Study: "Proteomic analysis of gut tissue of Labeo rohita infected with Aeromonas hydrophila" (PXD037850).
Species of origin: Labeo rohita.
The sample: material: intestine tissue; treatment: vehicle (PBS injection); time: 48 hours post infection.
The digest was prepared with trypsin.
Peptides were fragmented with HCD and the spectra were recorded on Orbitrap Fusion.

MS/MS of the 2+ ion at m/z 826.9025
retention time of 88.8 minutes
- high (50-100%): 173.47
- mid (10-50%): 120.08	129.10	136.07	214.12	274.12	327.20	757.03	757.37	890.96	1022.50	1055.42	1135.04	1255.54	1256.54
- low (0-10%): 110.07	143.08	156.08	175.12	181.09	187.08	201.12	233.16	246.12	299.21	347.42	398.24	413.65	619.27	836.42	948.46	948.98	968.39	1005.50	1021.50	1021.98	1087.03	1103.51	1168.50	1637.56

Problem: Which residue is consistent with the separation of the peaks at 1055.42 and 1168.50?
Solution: The match is leucine or isoleucine (L/I): gap 113.08, residue mass 113.08.

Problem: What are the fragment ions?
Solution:
m/z 327.20: b3+
m/z 1055.42: y9+
m/z 214.12: b2+
m/z 136.07: immonium Y
m/z 1256.54: y11+ 13C
m/z 1255.54: y11+
m/z 175.12: y1+
m/z 1168.50: y10+
m/z 398.24: b4+
m/z 968.39: y8+
m/z 143.08: b1+
m/z 619.27: y5+
m/z 299.21: a3+

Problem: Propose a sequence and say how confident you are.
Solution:
1) (+43.01)-VALASLSDYANNSER [fairly confident]

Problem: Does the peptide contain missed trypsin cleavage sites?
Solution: No site was missed.

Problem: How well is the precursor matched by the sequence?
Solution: By calculation the m/z is 826.8974, which means an error of +6.2 ppm.